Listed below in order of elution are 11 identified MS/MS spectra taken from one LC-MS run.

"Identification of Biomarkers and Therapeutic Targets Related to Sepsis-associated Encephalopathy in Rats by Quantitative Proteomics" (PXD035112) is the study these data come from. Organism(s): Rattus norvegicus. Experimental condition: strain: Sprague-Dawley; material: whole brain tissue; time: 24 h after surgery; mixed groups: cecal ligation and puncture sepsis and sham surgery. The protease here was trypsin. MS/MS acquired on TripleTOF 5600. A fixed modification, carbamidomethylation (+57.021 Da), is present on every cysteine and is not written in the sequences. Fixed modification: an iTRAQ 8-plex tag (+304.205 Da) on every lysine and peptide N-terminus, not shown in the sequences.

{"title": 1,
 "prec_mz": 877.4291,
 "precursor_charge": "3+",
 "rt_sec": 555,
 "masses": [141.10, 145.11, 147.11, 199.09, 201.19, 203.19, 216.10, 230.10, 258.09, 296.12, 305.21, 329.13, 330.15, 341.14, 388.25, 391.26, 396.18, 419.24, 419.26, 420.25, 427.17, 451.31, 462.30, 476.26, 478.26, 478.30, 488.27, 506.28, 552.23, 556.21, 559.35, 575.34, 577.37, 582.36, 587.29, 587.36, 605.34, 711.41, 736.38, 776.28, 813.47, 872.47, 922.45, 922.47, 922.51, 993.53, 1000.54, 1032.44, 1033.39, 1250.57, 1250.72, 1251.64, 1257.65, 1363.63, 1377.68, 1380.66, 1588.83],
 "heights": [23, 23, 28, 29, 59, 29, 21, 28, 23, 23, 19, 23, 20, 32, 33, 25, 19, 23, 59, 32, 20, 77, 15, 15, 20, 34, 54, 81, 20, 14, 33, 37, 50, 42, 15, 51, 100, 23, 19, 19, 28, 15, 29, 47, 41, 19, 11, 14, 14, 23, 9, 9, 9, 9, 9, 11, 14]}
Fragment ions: y(1) (451.31), b(1) (419.26), b(2)-H2O (488.27), b(3)-H2O (587.36), a(3) (577.37), y(2) (582.36), y(5) (922.51), a(2) (478.30), a(1) (391.26), y(3) (711.41), y(6) (993.53), b(6)-H2O (872.47), b(7)-H2O (1000.54), b(10) (1380.66), b(10)-NH3 (1363.63)
Rank 1: NSVPTSQCSDPCAPNEMK
Estimated confidence: fairly high, 90%
Calculated mass: 2629.2396 Da; Precursor mass error: +9.8 ppm; Species: Rattus norvegicus; Precursor neutral mass: 2629.265 Da; Order taken from the database: S2-D10, P11-C12, P14-N15

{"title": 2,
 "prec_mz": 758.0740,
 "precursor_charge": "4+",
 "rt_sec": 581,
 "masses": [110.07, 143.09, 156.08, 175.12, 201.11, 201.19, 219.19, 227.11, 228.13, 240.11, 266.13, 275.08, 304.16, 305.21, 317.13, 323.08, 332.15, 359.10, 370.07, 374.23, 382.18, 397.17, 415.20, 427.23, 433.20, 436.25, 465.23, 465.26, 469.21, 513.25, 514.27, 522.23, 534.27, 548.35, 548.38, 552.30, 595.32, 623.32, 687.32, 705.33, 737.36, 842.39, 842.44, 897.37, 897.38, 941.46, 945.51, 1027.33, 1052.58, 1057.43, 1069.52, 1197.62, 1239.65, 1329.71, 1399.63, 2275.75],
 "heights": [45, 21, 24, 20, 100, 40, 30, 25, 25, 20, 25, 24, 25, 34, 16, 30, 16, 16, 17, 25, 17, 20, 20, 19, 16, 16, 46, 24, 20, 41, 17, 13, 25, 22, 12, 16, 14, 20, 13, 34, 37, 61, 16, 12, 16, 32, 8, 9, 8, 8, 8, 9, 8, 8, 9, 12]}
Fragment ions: y(6) (842.39), imm(H) (110.07), b(4) (737.36), y(5) (705.33), intact tag (305.21), y(7) (941.46), b(2)-H2O (534.27), y(2) (304.16), y(1) (175.12), b(3) (623.32), b(5) (897.38), a(3) (595.32), y(5)-H2O (687.32), b(6) (1057.43), y(8) (1069.52)
Rank 1: CSANCCEDNQASMQQVHQCIER
Estimated confidence: fairly high, 90%
Calculated mass: 3028.2621 Da; Precursor mass error: +1.6 ppm; Species: Rattus norvegicus; Precursor neutral mass: 3028.267 Da; Order taken from the database: C1-A3, E7-Q14, Q18-I20

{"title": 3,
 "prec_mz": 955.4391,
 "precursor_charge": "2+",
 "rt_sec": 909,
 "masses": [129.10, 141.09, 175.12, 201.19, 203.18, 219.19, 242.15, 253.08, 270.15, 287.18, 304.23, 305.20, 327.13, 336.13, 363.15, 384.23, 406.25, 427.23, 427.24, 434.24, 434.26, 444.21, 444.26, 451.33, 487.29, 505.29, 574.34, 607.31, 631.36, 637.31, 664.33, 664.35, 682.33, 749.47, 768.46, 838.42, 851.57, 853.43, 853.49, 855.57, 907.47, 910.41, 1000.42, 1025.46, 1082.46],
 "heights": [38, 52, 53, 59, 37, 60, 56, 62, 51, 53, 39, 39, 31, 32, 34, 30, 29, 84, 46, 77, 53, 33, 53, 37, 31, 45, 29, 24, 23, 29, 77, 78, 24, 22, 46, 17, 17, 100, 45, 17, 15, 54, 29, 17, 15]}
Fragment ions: y(4)-NH3 (427.23), y(6) (664.35), y(8) (910.41), y(4) (444.26), y(1) (175.12), b(1) (434.26), internal P(ox)GV (270.15), b(2) (505.29), b(6) (1000.42), y(5) (607.31), y(9) (1025.46), y(10) (1082.46)
Rank 1: EACYGDMDGYP(ox)GVR
Estimated confidence: high, 99%
Calculated mass: 1908.8289 Da; Precursor mass error: +18.2 ppm; Species: Rattus norvegicus; Precursor neutral mass: 1908.864 Da; Order taken from the database: C3-Y4, M7-D8, P11-V13

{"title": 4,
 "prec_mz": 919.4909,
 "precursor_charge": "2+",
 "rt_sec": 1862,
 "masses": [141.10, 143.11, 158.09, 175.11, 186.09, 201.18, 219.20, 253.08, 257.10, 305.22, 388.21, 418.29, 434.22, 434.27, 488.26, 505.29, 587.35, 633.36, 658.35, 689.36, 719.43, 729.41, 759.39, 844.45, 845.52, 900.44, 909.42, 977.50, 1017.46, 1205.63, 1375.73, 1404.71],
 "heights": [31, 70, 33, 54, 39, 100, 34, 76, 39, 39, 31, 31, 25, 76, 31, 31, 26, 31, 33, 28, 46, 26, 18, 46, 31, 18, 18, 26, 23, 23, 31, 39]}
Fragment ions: b(5)-NH3 (844.45), y(6) (719.43), y(12) (1404.71), y(1)-NH3 (158.09), b(3) (633.36), b(2) (505.29), b(4)-NH3 (729.41), y(8) (977.50), y(10) (1205.63)
Rank 1: EAQLDEEGQFLVR
Estimated confidence: fairly high, 90%
Calculated mass: 1836.9524 Da; Precursor mass error: +8.0 ppm; Precursor neutral mass: 1836.967 Da; Order taken from the database: L4-D5, G8-R13

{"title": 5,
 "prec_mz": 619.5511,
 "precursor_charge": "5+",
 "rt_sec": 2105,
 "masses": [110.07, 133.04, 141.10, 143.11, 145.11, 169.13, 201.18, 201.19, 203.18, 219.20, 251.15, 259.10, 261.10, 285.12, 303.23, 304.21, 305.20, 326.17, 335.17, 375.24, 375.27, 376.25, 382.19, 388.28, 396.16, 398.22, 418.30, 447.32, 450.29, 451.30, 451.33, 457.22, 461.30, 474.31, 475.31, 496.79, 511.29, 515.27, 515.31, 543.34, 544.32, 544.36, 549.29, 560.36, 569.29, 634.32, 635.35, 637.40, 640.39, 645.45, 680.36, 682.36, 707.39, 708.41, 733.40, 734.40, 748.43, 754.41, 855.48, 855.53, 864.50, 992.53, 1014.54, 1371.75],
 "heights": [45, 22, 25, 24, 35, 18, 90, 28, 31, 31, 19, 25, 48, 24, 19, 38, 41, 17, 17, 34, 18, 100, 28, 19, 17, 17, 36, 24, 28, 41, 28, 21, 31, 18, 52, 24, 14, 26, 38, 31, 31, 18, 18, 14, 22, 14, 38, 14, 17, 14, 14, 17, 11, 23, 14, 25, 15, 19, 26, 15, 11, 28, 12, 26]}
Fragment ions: b(1) (376.25), b(2) (475.31), imm(H) (110.07), y(1) (451.30), b(3) (635.35), y(6)-H2O^2+ (544.32), y(5) (992.53), y(9)-H2O (1371.75), y(4) (855.48), b(4) (734.40), a(2) (447.32), y(5)^2+ (496.79), y(3) (708.41), imm(C(cam)) (133.04), b(6)^2+ (640.39), internal IHF (398.22)
Rank 1: AVCVLKGDGPVQGVIHFEQK
Estimated confidence: fairly high, 90%
Calculated mass: 3092.7573 Da; Precursor mass error: -12.3 ppm; Precursor neutral mass: 3092.719 Da; Order taken from the database: L5-K6, G7-I15, E18-Q19

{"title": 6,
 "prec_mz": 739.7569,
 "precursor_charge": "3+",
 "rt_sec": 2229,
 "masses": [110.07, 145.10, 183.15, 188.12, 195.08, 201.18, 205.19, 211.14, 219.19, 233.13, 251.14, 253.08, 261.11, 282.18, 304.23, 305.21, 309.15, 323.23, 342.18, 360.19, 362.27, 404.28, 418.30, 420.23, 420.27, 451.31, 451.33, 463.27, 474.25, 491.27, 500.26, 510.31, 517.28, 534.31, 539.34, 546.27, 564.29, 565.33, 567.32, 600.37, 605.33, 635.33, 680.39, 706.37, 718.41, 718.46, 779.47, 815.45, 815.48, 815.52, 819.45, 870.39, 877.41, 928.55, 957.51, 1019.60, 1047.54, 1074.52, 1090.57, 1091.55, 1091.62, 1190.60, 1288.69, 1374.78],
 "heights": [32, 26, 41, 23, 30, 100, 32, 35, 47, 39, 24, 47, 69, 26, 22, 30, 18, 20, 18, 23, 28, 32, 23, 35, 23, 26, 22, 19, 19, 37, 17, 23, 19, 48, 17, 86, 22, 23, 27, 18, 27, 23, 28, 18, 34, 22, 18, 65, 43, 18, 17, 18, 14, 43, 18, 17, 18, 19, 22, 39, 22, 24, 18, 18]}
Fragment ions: b(7)^2+ (546.27), y(4) (534.31), y(8) (928.55), y(7) (815.48), b(7) (1091.55), y(3)-NH3 (420.23), y(6) (718.41), b(1) (404.28), intact tag (305.21), y(5) (605.33), internal PLA (282.18), b(8) (1190.60), internal PYV (360.19), y(4)-NH3 (517.28), b(7)-NH3 (1074.52), b(3)-NH3 (600.37)
Rank 1: VRGEETDVVLPLAPYVR
Estimated confidence: fairly high, 90%
Calculated mass: 2216.2472 Da; Precursor mass error: +0.8 ppm; Precursor neutral mass: 2216.249 Da; Order taken from the database: R2-D7, P14-R17

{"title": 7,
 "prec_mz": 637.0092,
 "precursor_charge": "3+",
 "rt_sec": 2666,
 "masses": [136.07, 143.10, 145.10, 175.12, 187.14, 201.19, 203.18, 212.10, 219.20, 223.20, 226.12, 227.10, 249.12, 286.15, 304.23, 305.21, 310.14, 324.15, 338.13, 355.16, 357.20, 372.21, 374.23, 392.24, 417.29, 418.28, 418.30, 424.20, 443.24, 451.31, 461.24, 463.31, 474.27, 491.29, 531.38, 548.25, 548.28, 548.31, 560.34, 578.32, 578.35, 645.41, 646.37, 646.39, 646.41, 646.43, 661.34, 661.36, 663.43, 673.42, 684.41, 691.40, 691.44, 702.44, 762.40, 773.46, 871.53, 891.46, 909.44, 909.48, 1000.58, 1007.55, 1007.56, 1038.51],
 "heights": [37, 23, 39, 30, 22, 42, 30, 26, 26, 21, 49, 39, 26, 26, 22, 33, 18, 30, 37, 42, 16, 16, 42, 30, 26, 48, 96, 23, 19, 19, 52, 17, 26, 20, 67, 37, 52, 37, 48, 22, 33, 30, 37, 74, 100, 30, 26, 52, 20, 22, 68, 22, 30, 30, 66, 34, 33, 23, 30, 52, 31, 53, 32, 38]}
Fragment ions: b(3) (646.41), b(1) (418.30), b(2) (531.38), y(7) (762.40), y(8) (909.48), y(4) (461.24), y(5) (548.28), y(6) (661.36), y(9) (1038.51), intact tag (305.21), b(5) (871.53), b(6) (1000.58), y(1) (175.12), y(2)-NH3 (286.15), y(8)-H2O (891.46), y(4)-H2O (443.24)
Rank 1: LLDPQEFTLSGTQR
Estimated confidence: high, 99%
Calculated mass: 1908.0259 Da; Precursor mass error: -10.6 ppm; Species: Rattus norvegicus; Precursor neutral mass: 1908.006 Da; Order taken from the database: P4-Q5, G11-Q13

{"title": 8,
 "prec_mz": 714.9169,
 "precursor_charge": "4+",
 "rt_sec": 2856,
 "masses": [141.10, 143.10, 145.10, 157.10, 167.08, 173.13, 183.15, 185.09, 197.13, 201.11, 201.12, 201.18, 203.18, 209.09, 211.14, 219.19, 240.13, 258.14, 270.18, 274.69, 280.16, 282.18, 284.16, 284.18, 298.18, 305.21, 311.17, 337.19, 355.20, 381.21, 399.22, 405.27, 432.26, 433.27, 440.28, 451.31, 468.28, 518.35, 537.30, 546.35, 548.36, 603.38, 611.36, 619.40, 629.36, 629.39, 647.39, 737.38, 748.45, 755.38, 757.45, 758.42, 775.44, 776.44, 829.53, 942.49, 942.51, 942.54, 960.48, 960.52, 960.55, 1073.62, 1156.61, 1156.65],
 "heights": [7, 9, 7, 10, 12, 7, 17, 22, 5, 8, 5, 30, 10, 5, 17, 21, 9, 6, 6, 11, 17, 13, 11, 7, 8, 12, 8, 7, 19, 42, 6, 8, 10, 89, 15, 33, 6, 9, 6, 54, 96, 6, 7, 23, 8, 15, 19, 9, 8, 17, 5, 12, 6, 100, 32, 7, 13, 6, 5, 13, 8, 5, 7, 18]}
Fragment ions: b(4) (776.44), y(2) (548.36), b(1) (433.27), b(2) (546.35), y(1) (451.31), y(5) (829.53), y(3) (619.40), internal PS (185.09), internal PSIG (355.20), b(3) (647.39), b(8)-H2O (1156.65), b(3)-H2O (629.39), internal PLA (282.18), b(6)-H2O (942.51), b(6) (960.52), b(4)-H2O (758.42), intact tag (305.21), internal PS-H2O (167.08), y(2)^2+ (274.69), internal VPS (284.16), internal PS-CO (157.10), a(2) (518.35), a(1) (405.27), a(4) (748.45), internal PSIGL (468.28), internal SIG (258.14), internal PSIT (399.22), b(7) (1073.62)
Rank 1: QITEPSITVPSIGLSAEPLAPK
Estimated confidence: fairly high, 90%
Calculated mass: 2855.6469 Da; Precursor mass error: -3.0 ppm; Species: Rattus norvegicus; Precursor neutral mass: 2855.638 Da; Order taken from the database: P5-S6, T8-E17, P18-L19

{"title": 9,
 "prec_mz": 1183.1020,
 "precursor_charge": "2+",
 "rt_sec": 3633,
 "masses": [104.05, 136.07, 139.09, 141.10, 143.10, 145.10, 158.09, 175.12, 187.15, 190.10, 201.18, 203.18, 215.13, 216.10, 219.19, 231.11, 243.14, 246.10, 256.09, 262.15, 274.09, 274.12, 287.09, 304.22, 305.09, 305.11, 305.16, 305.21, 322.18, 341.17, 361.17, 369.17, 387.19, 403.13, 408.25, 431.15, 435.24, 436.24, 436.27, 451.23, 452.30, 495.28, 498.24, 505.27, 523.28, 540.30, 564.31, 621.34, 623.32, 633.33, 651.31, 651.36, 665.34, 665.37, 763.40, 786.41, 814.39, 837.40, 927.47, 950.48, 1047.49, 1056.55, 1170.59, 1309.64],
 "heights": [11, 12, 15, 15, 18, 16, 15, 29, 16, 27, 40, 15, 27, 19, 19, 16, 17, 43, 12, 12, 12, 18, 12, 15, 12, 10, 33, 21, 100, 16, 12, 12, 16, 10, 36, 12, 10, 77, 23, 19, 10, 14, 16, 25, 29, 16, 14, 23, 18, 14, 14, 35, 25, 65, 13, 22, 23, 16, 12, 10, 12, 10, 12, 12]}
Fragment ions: y(2) (322.18), y(5) (665.37), a(1) (408.25), y(2)-NH3 (305.16), y(1) (175.12), b(2) (523.28), b(2)-H2O (505.27), b(4) (814.39), a(4) (786.41), intact tag (305.21), y(3) (451.23), y(7) (837.40), y(1)-NH3 (158.09), y(4) (564.31), b(3)-H2O (633.33), a(2) (495.28), y(9)-NH3 (1047.49), b(5) (927.47), b(7) (1170.59), y(11) (1309.64), imm(Y) (136.07), y(8) (950.48), b(6) (1056.55)
Rank 1: MSQYLENMNIGDTIEFR
Estimated confidence: high, 99%
Calculated mass: 2364.1397 Da; Precursor mass error: +21.0 ppm; Species: Rattus norvegicus; Precursor neutral mass: 2364.189 Da; Order taken from the database: M1-S2, Q3-Y4, M8-N9, G11-D12

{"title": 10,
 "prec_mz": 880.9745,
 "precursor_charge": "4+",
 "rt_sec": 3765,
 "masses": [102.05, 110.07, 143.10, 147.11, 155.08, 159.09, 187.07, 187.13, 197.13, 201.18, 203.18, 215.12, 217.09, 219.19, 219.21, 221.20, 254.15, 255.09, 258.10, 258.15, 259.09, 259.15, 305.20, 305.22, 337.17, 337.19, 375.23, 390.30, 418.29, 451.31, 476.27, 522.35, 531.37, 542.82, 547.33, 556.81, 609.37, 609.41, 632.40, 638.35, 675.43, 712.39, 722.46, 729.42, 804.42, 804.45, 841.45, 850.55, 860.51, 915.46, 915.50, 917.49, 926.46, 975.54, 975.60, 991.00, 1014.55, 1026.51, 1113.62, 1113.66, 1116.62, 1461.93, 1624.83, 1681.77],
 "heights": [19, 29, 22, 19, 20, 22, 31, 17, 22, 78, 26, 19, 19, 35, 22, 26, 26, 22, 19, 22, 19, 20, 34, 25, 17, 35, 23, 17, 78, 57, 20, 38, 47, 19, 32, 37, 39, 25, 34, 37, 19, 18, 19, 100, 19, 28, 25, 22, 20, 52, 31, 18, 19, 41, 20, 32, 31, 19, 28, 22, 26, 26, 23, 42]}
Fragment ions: y(7) (729.42), b(1) (418.29), b(2) (531.37), b(6) (975.54), b(7)^2+ (556.81), b(8)^2+ (638.35), b(15)^2+ (991.00), y(9) (915.50), y(10) (1014.55), imm(H) (110.07), y(11) (1113.62), y(8)-NH3 (841.45), b(11) (1624.83), y(3) (375.23), y(4) (476.27), b(14)^2+ (926.46), internal GEA (258.10), b(16)^2+ (1026.51), y(7)-NH3 (712.39), a(1) (390.30)
Rank 1: ILTVEDHYYEGGIGEAVSAVVVGEPGVTVTR
Estimated confidence: fairly high, 90%
Calculated mass: 3519.8404 Da; Precursor mass error: +8.1 ppm; Species: Rattus norvegicus; Precursor neutral mass: 3519.869 Da; Order taken from the database: T3-D6, Y9-G11, G12-G14, V17-V20, G23-E24, P25-V27, V29-R31

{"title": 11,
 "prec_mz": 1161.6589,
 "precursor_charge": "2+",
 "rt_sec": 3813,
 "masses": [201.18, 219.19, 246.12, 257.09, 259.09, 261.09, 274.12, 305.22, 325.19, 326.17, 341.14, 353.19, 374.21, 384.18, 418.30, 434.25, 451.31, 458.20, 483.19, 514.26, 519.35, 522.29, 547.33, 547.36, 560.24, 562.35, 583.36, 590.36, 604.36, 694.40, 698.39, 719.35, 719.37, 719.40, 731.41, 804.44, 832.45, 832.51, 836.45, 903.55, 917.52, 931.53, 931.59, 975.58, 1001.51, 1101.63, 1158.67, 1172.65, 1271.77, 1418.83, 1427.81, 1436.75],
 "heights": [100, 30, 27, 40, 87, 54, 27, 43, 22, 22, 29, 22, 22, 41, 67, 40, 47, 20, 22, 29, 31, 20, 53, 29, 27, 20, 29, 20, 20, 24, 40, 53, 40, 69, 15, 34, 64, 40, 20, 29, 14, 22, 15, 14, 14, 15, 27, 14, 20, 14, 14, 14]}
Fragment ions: b(4) (719.40), b(1) (418.30), y(1) (451.31), a(2) (519.35), a(6) (903.55), b(9) (1158.67), y(3) (694.40), b(6) (931.53), internal PIN (325.19), y(2)-H2O (562.35), b(3) (604.36), b(10) (1271.77), b(8) (1101.63), b(11) (1418.83)
Rank 1: IEGDLVLGGLFPINEK
Estimated confidence: high, 99%
Calculated mass: 2321.3456 Da; Precursor mass error: -18.2 ppm; Species: Rattus norvegicus; Precursor neutral mass: 2321.303 Da; Order taken from the database: E2-G3, L5-V6, L7-G8, P12-I13, N14-E15